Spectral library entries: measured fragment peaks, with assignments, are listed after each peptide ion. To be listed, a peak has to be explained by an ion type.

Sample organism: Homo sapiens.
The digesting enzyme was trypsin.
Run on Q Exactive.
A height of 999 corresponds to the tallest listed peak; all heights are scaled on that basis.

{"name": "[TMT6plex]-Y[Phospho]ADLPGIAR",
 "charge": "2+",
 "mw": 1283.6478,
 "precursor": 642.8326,
 "masses": [175.119, 246.156, 513.313, 626.397, 633.828, 659.268, 772.351],
 "heights": [71, 25, 130, 948, 211, 999, 358],
 "label": ["y1", "y2", "y5", "y6", "p-H2O++", "b3", "b4"]}
Chance of being right: 95%

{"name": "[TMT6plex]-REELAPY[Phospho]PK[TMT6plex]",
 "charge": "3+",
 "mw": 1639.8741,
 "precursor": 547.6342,
 "masses": [313.094, 322.683, 341.090, 379.224, 407.211, 414.744, 473.332, 515.318, 813.414, 828.479],
 "heights": [13, 83, 25, 119, 135, 637, 206, 35, 999, 145],
 "label": ["internal PY[Phospho]-CO", "b3++", "internal PY[Phospho]", "b4++", "y4++", "b5++", "y2", "b2", "y4", "b5"]}
Chance of being right: 99%

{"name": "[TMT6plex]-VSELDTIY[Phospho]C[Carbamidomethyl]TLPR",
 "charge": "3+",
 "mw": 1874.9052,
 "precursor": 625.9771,
 "masses": [175.119, 216.042, 272.171, 357.122, 385.255, 486.302, 545.315, 646.333, 658.402, 773.428, 856.462, 874.471, 889.362],
 "heights": [23, 28, 142, 23, 42, 89, 151, 350, 109, 458, 176, 419, 999],
 "label": ["y1", "imm(Y(ph))", "y2", "internal IY[Phospho]", "y3", "y4", "b3", "y5", "b4", "b5", "b6-H2O", "b6", "y6"]}
Chance of being right: 99%

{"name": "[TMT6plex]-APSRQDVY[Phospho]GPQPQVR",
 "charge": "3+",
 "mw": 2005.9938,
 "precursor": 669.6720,
 "masses": [158.093, 175.119, 216.042, 230.170, 301.207, 321.200, 442.743, 482.272, 492.277, 499.299, 613.792, 663.669, 724.409, 754.858, 781.431, 1024.462, 1123.528],
 "heights": [11, 75, 16, 47, 111, 106, 999, 82, 123, 457, 145, 417, 268, 806, 281, 447, 919],
 "label": ["y1-NH3", "y1", "imm(Y(ph))", "whole tag", "b1", "b4++", "b6++", "y4-NH3", "b7++", "y4", "b8++", "p-H2O+++", "y6", "b11++", "y7", "y8", "y9"]}
Chance of being right: 99%

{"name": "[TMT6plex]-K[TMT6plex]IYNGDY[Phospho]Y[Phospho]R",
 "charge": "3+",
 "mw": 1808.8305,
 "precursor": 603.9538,
 "masses": [175.119, 216.042, 350.766, 432.296, 489.318, 571.295, 575.342, 597.950, 598.281, 661.176, 696.857, 833.225],
 "heights": [65, 143, 150, 210, 274, 999, 825, 497, 910, 341, 291, 347],
 "label": ["y1", "imm(Y(ph))", "b2++", "b3++", "b4++", "p-H3PO4+++", "b6++", "p-H2O+++", "p-NH3+++", "y3", "b7++", "y5"]}
Chance of being right: 98%

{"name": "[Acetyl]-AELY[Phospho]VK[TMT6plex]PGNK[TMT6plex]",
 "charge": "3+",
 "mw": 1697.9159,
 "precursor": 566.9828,
 "masses": [114.055, 216.042, 243.097, 322.703, 328.186, 356.181, 357.121, 457.338, 490.323, 501.333, 547.344, 550.868, 644.397, 672.381, 700.367],
 "heights": [11, 30, 83, 46, 21, 51, 63, 62, 33, 141, 72, 74, 999, 110, 260],
 "label": ["b1", "imm(Y(ph))", "b2", "y4++", "a3", "b3", "internal LY[Phospho]", "internal VK[TMT6plex]", "y2", "y5++", "y3", "y6++", "y4", "y7++", "internal Y[Phospho]VK[TMT6plex]"]}
Chance of being right: 99%